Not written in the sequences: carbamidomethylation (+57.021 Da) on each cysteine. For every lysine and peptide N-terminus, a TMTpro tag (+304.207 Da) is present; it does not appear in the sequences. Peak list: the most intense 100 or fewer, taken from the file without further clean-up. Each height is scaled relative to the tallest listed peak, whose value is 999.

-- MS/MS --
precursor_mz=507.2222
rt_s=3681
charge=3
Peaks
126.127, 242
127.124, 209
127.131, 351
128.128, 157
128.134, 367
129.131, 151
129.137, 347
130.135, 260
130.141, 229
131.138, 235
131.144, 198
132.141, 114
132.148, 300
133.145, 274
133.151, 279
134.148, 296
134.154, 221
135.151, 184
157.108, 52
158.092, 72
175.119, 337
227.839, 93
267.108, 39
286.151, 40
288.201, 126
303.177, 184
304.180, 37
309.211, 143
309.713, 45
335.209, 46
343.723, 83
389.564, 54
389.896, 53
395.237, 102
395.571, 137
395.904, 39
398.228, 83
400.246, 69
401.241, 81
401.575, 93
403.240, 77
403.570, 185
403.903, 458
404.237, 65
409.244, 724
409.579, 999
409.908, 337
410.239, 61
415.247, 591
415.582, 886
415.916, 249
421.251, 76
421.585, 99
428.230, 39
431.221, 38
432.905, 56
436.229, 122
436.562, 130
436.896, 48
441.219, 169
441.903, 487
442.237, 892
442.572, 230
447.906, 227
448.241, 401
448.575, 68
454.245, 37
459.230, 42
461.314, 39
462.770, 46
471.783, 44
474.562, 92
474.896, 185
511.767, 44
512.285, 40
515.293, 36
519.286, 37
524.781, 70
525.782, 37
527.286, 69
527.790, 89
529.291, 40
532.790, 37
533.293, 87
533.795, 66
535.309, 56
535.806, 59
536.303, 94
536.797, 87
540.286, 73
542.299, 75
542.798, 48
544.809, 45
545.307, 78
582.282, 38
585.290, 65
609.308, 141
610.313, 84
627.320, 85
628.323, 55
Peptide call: RRS[+79.9663]VS[+79.9663]S[+79.9663]QR [0.80]
Interpreted peaks:
ion	m/z
reporter	126.127
reporter	127.124
reporter	127.131
reporter	128.128
reporter	128.134
reporter	129.131
reporter	129.137
reporter	130.135
reporter	130.141
reporter	131.138
reporter	131.144
reporter	132.141
reporter	132.148
reporter	133.145
reporter	133.151
reporter	134.148
reporter	134.154
reporter	135.151
y1-H2O	157.108
y1-NH3	158.092
y1	175.119
y2-NH3	286.151
y2	303.177
y2 M+1	304.180
b2++	309.211
b2++ M+1	309.713
b3-H3PO4++	343.723
b1	461.314
parent-H3PO4+++	474.562

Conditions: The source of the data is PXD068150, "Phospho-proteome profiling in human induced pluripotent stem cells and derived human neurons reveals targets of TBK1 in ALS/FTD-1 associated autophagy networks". Species: Homo sapiens. Cleavage enzyme: trypsin. Ions fragmented via HCD.